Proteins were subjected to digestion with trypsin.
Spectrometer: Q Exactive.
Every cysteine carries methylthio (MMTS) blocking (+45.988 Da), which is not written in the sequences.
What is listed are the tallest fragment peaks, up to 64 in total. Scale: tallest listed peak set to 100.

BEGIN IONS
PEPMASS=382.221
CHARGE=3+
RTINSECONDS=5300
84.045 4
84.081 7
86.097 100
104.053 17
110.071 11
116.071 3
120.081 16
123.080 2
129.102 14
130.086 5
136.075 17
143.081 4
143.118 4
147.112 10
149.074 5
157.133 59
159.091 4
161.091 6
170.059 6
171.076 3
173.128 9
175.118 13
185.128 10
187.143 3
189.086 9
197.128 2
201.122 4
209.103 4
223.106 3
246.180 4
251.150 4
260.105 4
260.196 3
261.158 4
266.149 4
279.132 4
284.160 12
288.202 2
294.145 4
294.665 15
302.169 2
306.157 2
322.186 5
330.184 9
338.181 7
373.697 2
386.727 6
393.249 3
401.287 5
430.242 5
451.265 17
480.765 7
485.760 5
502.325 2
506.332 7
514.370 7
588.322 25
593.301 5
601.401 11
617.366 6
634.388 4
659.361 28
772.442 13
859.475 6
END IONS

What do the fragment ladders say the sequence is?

Precursor at m/z 382.221 and 3+, hence neutral mass 1143.641 Da.

y ions in order from the C-terminus, measured from water plus a proton (19.018):
y1 175.118: +156.100 = R
y2 338.181: +163.063 = Y
y3 451.265: +113.084 = L/I
y4 588.322: +137.057 = H
y5 659.361: +71.039 = A
y6 772.442: +113.081 = L/I
y7 859.475: +87.033 = S
Remaining mass between the last y ion and MH+: 285.17 = a stretch that the mass alone does not identify

Putting the steps together: [285.17]SLAHLYR. This is not a full sequence. Any L could be I.

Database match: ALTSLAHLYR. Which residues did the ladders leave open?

- ALT: calculated 285.169, observed 285.17
The peptide's calculated mass is 1143.640 Da.

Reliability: 0.99
Annotation: 86.097 imm L/I | 110.071 imm H | 136.075 imm Y | 157.133 a2 | 161.091 internal TS-28 | 171.076 internal TS-18 | 173.128 internal SL-28 | 175.118 y1 | 185.128 b2 | 189.086 internal TS | 201.122 internal SL | 209.103 internal AH | 251.150 internal HL | 284.160 internal LTS-18 | 294.665 y4^2 | 302.169 internal LTS | 322.186 internal LAH | 330.184 y5^2 | 338.181 y2 | 386.727 y6^2 | 430.242 y7^2 | 451.265 y3 | 480.765 y8^2 | 588.322 y4 | 659.361 y5 | 772.442 y6 | 859.475 y7